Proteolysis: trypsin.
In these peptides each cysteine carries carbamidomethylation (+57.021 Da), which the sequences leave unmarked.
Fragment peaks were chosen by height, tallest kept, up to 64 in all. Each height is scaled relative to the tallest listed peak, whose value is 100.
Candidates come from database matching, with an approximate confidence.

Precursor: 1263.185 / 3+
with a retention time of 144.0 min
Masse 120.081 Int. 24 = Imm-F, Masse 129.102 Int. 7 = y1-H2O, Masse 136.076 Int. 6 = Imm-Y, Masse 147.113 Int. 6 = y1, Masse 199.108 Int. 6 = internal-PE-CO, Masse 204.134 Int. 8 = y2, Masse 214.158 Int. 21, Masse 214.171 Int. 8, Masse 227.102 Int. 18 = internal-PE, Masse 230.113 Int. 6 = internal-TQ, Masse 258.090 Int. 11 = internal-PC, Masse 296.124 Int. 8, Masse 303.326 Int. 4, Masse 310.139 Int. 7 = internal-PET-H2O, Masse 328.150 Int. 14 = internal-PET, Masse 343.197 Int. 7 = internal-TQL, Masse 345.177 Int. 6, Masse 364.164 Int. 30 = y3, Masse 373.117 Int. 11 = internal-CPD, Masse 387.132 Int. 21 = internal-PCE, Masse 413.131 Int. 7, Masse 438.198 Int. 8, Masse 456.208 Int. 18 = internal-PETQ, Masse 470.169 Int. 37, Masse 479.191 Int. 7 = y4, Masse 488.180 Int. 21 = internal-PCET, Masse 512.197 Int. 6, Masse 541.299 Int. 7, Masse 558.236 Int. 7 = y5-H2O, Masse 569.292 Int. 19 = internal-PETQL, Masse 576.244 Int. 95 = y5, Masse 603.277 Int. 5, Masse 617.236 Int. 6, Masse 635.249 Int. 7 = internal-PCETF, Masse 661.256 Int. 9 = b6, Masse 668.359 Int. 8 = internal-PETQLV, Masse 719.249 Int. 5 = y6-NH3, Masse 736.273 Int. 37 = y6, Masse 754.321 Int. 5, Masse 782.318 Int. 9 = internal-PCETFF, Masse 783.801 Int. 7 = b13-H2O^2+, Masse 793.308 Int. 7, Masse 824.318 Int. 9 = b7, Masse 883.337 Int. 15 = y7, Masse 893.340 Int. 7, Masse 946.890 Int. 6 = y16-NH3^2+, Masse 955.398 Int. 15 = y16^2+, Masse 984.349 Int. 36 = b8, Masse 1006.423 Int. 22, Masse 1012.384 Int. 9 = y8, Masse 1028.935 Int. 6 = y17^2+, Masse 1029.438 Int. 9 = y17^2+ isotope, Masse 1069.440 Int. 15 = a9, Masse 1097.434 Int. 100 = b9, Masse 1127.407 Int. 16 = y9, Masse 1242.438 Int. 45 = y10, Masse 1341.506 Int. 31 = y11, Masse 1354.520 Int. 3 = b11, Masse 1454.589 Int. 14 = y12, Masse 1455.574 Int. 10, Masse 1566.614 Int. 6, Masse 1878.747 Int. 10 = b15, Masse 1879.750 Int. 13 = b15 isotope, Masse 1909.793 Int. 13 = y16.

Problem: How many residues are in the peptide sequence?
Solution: Residue count: 31.

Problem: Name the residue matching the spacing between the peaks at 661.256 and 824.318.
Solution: The gap is 163.062, which matches tyrosine (Y), residue mass 163.063.

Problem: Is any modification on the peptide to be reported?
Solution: No, nothing to report.

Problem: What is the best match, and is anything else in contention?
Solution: DTYSGHYCIPCETFFPETQLVDDEFCPDCGK
Estimated confidence: confident

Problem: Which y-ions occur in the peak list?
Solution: y1, y2, y3, y4, y5, y6, y7, y8, y9, y10, y11, y12, y16 and y17.

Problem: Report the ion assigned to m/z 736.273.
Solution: You are looking at y6 at m/z 736.273, which corresponds to the last 6 residues (CPDCGK), charge 1+.